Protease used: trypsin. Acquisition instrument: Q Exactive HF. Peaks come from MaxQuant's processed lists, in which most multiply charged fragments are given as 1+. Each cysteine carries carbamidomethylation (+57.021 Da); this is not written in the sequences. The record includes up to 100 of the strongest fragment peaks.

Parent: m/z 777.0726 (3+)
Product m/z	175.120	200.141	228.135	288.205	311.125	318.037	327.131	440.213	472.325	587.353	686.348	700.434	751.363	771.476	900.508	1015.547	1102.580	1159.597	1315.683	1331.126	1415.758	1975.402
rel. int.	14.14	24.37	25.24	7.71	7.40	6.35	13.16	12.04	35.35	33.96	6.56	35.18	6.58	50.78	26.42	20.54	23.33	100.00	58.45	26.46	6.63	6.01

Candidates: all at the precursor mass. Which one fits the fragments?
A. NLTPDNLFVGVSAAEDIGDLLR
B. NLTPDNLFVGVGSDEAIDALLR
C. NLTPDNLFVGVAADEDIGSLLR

B fits best. Matched b and y ion counts: 5 for A, 12 for B and 5 for C.

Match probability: 99%
Ion assignments:
175.120  y1
200.141  a2
228.135  b2
288.205  y2
327.131  PDN internal
440.213  PDNL internal
472.325  y4
587.353  y5
700.434  y6
751.363  b7-NH3
771.476  y7
900.508  y8
1015.547  y9
1102.580  y10
1159.597  y11
1315.683  y13